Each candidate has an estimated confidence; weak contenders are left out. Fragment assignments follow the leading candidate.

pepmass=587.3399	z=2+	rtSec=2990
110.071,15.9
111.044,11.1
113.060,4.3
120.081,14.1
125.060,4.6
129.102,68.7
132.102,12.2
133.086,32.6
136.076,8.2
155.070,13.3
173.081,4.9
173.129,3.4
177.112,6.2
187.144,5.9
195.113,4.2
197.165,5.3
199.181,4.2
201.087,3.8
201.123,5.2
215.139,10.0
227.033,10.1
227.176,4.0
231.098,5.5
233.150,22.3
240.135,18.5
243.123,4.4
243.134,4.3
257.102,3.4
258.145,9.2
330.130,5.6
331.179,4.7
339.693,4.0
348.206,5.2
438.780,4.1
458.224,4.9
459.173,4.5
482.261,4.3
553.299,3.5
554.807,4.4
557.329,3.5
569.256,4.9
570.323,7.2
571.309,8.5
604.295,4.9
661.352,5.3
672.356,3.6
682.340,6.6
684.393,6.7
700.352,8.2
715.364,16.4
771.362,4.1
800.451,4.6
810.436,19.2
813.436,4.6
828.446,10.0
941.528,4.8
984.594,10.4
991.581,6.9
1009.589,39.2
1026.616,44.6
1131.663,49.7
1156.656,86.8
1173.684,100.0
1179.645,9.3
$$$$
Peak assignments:
132.102 → y1
215.139 → y2-18
233.150 → y2
240.135 → b2-18
258.145 → b2
458.224 → b4
569.256 → b5-18
715.364 → b6
800.451 → a7
810.436 → b7-18
828.446 → b7
941.528 → b8
Best hit: KEAEEKILTL
Confidence: 0.99
Formula: C52H92N12O18 | Calculated monoisotopic mass: 1172.6653 Da | Backbone bonds with an ion: 6 of 9 | Source protein: Golgin subfamily A member 4 (GOLGA4, Q13439) | Location: 1581-1590 | Observed mass: 1172.665 Da | Stretches of unproven order: K1-E2, A3-E4, E5-K6

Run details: Sample from Homo sapiens. Conditions of this sample: material: lung tumor tissue; clinical group: non-small cell lung carcinoma; extract: MHC class I immunoprecipitation (W6/32), eluted peptides. Digestion: none; peptides measured without protease treatment. Instrument | orbitrap.